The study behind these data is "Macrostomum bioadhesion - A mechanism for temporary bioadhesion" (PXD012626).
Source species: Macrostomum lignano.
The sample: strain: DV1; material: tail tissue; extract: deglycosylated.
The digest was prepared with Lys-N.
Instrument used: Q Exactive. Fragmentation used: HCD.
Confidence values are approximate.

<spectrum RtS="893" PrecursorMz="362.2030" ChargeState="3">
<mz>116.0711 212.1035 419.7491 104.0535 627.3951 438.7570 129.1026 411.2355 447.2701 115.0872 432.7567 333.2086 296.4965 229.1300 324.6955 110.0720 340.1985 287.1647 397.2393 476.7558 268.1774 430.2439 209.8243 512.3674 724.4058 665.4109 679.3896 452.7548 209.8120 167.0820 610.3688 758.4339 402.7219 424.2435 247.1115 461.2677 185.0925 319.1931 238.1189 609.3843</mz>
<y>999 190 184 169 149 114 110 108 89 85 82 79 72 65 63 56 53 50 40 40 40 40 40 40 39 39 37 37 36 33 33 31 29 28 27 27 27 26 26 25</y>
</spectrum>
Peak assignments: immonium M = 104.05, y1 = 116.07, int. PN = 212.10, y2 = 247.11, b2-NH3 = 268.18, b7-NH3(2+) = 411.24, b7(2+) = 419.75, b8-NH3(2+) = 476.76, b4 = 512.37, b5-H2O = 609.38, b5-NH3 = 610.37, b5 = 627.40
Best match: KRVKDPNMP
Match confidence: 99%
Lower-ranked matches: n/a
Molecular formula: C46H81N15O13S
Calculated mass: 1083.5859 Da
Bonds covered: 4 of 8
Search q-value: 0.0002
Precursor neutral mass: 1083.587 Da
Order not shown by the fragments: K1-K4, P6-N7